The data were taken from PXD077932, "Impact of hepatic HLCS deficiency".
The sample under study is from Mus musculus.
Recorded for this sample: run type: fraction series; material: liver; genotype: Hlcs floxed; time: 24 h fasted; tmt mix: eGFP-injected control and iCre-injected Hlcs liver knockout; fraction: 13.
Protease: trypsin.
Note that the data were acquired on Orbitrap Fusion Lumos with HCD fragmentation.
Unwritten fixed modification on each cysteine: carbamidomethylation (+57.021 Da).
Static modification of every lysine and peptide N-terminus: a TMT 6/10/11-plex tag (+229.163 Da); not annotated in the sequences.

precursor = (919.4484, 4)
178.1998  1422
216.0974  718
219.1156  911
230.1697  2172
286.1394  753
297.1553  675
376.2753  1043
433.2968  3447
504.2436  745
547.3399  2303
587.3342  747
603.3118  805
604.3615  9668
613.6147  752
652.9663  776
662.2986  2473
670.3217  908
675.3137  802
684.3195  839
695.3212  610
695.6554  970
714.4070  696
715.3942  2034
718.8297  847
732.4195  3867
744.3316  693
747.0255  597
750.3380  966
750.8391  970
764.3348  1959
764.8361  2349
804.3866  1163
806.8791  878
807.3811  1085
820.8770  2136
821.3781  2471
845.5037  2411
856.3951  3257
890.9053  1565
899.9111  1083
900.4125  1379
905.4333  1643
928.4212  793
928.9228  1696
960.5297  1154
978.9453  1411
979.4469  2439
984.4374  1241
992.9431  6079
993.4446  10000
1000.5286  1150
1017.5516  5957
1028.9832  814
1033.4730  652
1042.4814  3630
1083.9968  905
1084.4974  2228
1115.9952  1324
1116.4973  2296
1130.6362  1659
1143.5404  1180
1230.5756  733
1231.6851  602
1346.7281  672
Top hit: CNVSNTHTSHCLASGEVM(ox)VNTLGDLQGNGK
Chance of being right: 99%
Mods: oxidation on M18 | Elemental formula: C144[13C]8H250N44[15N]2O53S3 | Calculated monoisotopic mass: 3673.7653 Da | Mass error: -0.2 ppm | Bond coverage: 25 of 29 | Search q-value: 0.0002 | Source protein: Selenium-binding protein 2 (Selenbp2, Q63836) | Location: 131-160 | Taxon: Mus musculus | Observed mass: 3673.764 Da | Order taken from the database: C1-N2, S4-N5, H7-T8, V19-N20
Interpreted peaks: y(1)+ +K (376.28) | y(2)+ +G (433.30) | y(3)+ +N (547.34) | y(4)+ +G (604.36) | y(5)+ +Q (732.42) | y(6)+ +L (845.50) | y(7)+ +D (960.53) | y(8)+ +G (1017.55) | y(9)+ +L (1130.64) | y(10)+ +T (1231.69) | b(2)+ +CN (504.24) | b(3)+ +V (603.31) | b(5)+ +SN (804.39) | b(6)+ +T (905.43) | b(8)+ +HT (1143.54) | b(9)+ +S (1230.58) | b(10)++ +H (684.32) | b(11)++ +C (764.33) | b(12)++ +L (820.88) | b(13)++ +A (856.40) | b(14)++ +S (899.91) | b(15)++ +G (928.42) | b(16)++ +E (992.94) | b(16)+++ (662.30) | b(17)+++ +V (695.32) | b(18)++ +M(ox) (1116.00) | b(18)+++ (744.33) | y(4)-NH3+ (587.33) | y(5)-NH3+ (715.39) | y(8)-NH3+ (1000.53) | b(10)-H2O++ (675.31) | b(14)-H2O++ (890.91) | b(16)-NH3++ (984.44) | b(17)-H2O++ (1033.47) | NT internal (216.10) | GEV internal (286.14) | intact tag (230.17) | b(17)+++ iso1 (695.66) | b(11)++ iso1 (764.84) | b(12)++ iso1 (821.38) | b(14)++ iso1 (900.41) | b(15)++ iso1 (928.92) | b(16)++ iso1 (993.44) | b(18)++ iso1 (1116.50)